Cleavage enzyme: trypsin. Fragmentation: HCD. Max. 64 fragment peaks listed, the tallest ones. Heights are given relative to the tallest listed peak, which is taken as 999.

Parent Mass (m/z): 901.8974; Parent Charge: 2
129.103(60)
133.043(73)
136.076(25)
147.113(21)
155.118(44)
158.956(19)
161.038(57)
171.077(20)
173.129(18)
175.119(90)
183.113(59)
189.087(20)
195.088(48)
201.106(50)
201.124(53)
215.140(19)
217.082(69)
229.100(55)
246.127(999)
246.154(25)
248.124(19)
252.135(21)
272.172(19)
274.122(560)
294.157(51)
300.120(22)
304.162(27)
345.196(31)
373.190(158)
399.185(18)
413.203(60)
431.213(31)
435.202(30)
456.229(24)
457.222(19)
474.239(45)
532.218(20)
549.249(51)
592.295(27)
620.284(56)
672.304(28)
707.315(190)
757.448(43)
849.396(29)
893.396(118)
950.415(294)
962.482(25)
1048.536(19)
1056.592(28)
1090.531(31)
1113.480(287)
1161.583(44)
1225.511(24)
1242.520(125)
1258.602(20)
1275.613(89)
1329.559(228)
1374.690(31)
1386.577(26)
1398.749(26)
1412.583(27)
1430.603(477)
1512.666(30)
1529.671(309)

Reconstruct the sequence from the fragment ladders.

The precursor ion (m/z 901.8974, charge 2+) has a neutral mass of 1801.780 Da.

The y ions, taken from the C-terminus, build up from water plus a proton (19.018):
y1 175.119: +156.101 = R
y2 304.162: +129.043 = E
y3 435.202: +131.040 = M
y4 549.249: +114.047 = N
y5 620.284: +71.035 = A
y6 707.315: +87.031 = S
y7 893.396: +186.081 = W
y8 950.415: +57.019 = G
y9 1113.480: +163.065 = Y
y10 1242.520: +129.040 = E
y11 1329.559: +87.039 = S
y12 1430.603: +101.044 = T
y13 1529.671: +99.068 = V
From: last y ion; to: whole peptide (MH+); difference: 273.12 = tentatively C(+57.02) + L/I, or S + W, order unknown

For the b series, read from the N-terminus and start from a proton (1.007):
b2 274.122: +273.115 = tentatively C(+57.02) + L/I, or S + W, order unknown
b3 373.190: +99.068 = V
b4 474.239: +101.049 = T

Sequence with mass gaps: [273.115]VTSEYGWSANMER.

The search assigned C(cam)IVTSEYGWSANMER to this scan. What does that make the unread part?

Gap 273.115 -> C(cam)I (273.115)
Peptide mass: 1801.776 Da (calculated).

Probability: 0.99
Assignments:
a2: 246.13
b2: 274.12
y12: 1430.60
y13: 1529.67
y8: 950.42
y9: 1113.48
y11: 1329.56
y6: 707.32
b3: 373.19
y10: 1242.52
y7: 893.40
y1: 175.12
a1: 133.04
int SE: 217.08
int VT-H2O: 183.11
y5: 620.28
int VT: 201.12
y4: 549.25
b4: 474.24
a3: 345.20
y3: 435.20
b6-H2O: 672.30
y12-H2O: 1412.58
y2: 304.16
immonium Y: 136.08
b4-H2O: 456.23
y4-NH3: 532.22
int TS-H2O: 171.08
int TS: 189.09
int VT-CO: 173.13